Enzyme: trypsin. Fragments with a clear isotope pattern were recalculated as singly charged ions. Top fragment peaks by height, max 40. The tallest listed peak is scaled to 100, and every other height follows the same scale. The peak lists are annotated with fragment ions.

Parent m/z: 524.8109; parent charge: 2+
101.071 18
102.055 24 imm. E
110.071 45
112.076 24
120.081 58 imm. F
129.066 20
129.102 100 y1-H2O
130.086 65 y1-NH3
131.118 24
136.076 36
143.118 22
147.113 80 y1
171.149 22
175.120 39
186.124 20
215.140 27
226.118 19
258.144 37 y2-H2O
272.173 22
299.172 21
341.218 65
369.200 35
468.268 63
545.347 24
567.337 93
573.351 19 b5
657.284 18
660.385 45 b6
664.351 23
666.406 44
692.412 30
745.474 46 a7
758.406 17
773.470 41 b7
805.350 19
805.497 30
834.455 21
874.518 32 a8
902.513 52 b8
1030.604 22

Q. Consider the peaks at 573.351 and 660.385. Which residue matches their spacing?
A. Subtraction gives 87.034, which matches the residue mass of serine (S) (87.032).

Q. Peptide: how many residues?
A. Number of residues: 9.

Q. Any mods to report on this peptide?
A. None to report.

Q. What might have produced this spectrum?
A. RLFGVSLEK [high]

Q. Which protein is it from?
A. Thioredoxin reductase 3 (Txnrd3, Q99MD6), residues 509 to 517.

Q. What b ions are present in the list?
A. b5, b6, b7 and b8.

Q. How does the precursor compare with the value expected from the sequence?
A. Calculated m/z: 524.8111; error: -0.4 ppm.